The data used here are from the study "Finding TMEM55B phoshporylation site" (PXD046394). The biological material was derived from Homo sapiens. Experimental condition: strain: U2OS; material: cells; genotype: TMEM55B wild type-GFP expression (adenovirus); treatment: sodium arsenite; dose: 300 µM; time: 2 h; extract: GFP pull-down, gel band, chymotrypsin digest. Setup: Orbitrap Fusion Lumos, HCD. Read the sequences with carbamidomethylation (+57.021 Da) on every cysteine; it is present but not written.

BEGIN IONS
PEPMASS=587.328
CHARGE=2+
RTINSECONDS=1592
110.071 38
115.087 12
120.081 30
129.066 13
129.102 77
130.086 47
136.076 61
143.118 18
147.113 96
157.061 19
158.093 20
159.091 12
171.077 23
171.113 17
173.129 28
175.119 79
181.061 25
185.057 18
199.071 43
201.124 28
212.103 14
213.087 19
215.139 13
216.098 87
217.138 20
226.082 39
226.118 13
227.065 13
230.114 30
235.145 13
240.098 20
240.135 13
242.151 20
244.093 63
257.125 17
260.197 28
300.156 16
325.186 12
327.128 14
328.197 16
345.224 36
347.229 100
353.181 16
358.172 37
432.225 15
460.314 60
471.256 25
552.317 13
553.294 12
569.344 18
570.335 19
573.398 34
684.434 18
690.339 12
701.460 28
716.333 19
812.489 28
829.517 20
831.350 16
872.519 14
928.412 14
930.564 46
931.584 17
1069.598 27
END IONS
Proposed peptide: NETQQIISLK, almost certain, 99%
Modifications: none
Elemental formula: C50H88N14O18
Calculated monoisotopic mass: 1172.6401 Da
Intensity explained: 47%
Bonds covered: 8 of 9
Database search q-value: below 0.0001
Protein: RUN and FYVE domain-containing protein 2 (RUFY2, Q8WXA3)
Taxon: Homo sapiens
Measured neutral mass: 1172.641 Da
Residues whose order the peaks leave open: N1-E2
Annotated peaks:
- y1-H2O, 129.102
- y1-NH3, 130.086
- y1, 147.113
- a2, 216.098
- b2-H2O, 226.082
- b2-NH3, 227.065
- b2, 244.093
- y2, 260.197
- b3-H2O, 327.128
- y3, 347.229
- internal-TQQ, 358.172
- y4, 460.314
- internal-TQQI, 471.256
- y5, 573.398
- y6-NH3, 684.434
- y6, 701.460
- y7-NH3, 812.489
- y7, 829.517
- y8, 930.564